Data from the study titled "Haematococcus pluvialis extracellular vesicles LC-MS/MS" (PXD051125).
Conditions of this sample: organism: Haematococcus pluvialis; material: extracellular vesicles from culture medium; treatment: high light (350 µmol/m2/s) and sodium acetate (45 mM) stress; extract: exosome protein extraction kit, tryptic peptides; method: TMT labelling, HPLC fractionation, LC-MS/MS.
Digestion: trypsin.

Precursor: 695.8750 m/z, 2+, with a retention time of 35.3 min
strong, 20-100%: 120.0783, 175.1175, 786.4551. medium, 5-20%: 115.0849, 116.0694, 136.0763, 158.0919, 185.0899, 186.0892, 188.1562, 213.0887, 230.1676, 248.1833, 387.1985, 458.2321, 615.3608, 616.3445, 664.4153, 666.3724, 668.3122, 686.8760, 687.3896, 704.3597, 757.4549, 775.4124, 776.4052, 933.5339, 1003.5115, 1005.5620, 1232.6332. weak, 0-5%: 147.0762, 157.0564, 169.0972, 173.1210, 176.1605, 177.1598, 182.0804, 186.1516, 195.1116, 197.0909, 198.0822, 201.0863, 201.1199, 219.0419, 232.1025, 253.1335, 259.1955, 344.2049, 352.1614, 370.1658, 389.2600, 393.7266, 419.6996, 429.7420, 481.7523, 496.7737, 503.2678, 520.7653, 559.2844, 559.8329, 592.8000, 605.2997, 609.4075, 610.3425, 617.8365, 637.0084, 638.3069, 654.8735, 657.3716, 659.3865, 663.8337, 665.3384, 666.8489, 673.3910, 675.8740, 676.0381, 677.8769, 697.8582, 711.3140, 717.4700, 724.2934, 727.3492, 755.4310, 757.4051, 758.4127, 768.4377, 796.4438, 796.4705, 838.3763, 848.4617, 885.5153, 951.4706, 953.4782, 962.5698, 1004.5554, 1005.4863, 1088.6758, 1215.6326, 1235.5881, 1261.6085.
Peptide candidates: {"(tmt)-GTVEAVFAPDR": "secure, 99%"}
Molecular formula: C59[13C]4H100N15[15N]O19 | Monoisotopic mass: 1389.7455 Da | Share of listed intensity explained: 47% | Cleavages seen: 7 of 10 | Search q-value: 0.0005 | Protein: Chlorophyll a-b binding protein, chloroplastic (HaLaN_04631, A0A699YT12) | Residues: 101-111 | Order taken from the database: G1-T2, V3-E4, P9-D10
Fragment assignments: 120.0783: immonium F, 158.0919: y1-NH3, 169.0972: int. AP, 175.1175: y1, 201.0863: int. EA, 201.1199: int. TV, 230.1676: intact tag, 259.1955: a1, 370.1658: y3-NH3, 387.1985: y3, 458.2321: y4, 605.2997: y5, 616.3445: b4, 659.3865: a5, 686.8760: prec-H2O^2, 687.3896: b5, 704.3597: y6, 757.4051: y7-H2O, 768.4377: b6-H2O, 775.4124: y7, 786.4551: b6, 933.5339: b7, 1003.5115: y9, 1004.5554: b8